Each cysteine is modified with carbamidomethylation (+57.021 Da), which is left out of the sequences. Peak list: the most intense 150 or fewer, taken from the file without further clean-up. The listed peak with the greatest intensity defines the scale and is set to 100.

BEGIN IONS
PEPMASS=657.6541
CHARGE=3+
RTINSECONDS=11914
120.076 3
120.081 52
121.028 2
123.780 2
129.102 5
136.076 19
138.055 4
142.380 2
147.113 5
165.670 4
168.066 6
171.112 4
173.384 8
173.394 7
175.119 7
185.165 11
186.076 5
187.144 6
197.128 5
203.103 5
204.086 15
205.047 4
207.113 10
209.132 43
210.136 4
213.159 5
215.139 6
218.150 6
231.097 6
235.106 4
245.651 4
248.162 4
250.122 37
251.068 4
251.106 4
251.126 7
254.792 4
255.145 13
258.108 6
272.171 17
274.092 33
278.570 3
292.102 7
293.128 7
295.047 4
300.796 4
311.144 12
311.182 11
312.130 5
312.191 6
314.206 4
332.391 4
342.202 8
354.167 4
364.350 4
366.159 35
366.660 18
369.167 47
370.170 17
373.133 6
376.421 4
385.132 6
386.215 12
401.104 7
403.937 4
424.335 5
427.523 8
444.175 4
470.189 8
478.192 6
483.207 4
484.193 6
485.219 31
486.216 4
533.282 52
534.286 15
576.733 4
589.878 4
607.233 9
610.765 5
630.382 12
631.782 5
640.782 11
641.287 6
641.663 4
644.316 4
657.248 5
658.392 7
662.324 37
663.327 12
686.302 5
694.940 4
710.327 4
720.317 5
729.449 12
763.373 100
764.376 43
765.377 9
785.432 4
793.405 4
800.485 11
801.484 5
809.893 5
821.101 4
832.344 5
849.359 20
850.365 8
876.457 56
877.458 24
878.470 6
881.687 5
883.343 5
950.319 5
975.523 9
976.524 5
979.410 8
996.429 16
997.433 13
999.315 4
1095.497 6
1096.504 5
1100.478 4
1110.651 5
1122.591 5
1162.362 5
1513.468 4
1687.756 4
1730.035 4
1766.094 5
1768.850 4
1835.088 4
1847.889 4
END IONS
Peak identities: none
Likeliest peptide: none found
Measured neutral mass: 1969.940 Da

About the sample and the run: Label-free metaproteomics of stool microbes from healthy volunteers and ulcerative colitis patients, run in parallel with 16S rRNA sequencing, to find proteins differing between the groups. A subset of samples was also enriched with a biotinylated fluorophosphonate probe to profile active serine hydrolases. Digested with trypsin. Measured on Orbitrap Fusion (HCD).